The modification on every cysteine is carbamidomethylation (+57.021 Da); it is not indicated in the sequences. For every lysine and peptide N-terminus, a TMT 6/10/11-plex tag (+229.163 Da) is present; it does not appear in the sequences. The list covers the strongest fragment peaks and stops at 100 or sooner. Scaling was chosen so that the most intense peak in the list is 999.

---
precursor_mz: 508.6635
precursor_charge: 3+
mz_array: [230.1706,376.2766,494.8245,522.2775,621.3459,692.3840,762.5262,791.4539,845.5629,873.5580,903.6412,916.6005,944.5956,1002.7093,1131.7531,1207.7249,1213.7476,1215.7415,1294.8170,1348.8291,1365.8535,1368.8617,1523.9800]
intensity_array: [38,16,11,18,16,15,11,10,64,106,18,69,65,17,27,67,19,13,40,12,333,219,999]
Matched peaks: parent 1523.9800; whole tag 230.1706; y6 1131.7531; y4 903.6412; b2 522.2775; y5 1002.7093; y1 376.2766; b3 621.3459; b4 692.3840; b5 791.4539
Interpretation: YEVAVKK
Assignment confidence: highly likely, 90%
Molecular formula: C63[13C]12H125N12[15N]3O17 | Calculated mass: 1522.9691 Da | Explained intensity: 53% | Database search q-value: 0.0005 | Measured neutral mass: 1522.969 Da | Residues whose order the peaks leave open: none

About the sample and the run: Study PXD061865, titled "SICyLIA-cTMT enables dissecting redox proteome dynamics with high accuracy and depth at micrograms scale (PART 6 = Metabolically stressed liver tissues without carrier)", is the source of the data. Sample from Mus musculus. Recorded for this sample: strain: C57BL/6J background; material: liver; tmt channels: wild type and ob/ob mouse livers. Protease for the digest: trypsin. What were the spectra measured on? Orbitrap Fusion Lumos. The software merged each recognised isotope cluster into one peak at charge 1.